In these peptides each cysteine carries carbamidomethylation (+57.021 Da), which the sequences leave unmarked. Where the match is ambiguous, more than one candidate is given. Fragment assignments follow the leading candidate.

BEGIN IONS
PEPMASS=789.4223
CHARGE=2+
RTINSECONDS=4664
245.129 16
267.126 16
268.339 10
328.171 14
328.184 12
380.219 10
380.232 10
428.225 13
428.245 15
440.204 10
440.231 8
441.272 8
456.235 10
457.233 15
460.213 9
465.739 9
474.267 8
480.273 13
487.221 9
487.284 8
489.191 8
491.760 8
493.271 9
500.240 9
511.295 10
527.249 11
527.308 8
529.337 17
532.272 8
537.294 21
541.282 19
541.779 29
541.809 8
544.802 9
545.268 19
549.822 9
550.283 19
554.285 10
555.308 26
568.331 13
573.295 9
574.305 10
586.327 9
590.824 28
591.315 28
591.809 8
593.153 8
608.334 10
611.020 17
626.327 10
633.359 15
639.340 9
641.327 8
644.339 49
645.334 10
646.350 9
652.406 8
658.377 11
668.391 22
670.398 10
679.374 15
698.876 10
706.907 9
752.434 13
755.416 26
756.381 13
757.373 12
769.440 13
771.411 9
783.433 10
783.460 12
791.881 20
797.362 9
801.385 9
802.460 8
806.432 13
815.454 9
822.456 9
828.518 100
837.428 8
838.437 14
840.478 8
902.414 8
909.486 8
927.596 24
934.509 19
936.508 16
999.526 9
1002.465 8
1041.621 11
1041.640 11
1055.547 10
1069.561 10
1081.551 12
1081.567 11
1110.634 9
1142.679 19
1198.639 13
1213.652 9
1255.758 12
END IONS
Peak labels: y3 +LTF at 380.219; y9 at 934.509; b2 +LM at 245.129; b6 at 573.295; b7 +A at 644.339; b9 +PV at 840.478; b13 at 1198.639; y6-H2O at 633.359; b7-H2O at 626.327; b9-H2O at 822.456; b10-H2O at 909.486; b12-H2O at 1081.567
Sequence: LMVTGAAPVSATVLTF, probability 65%

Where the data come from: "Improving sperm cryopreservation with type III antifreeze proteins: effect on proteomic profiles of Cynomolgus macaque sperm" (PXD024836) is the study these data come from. Sample conditions: organism: Macaca fascicularis; material: sperm. The proteins underwent trypsin digestion. Measured on timsTOF Pro.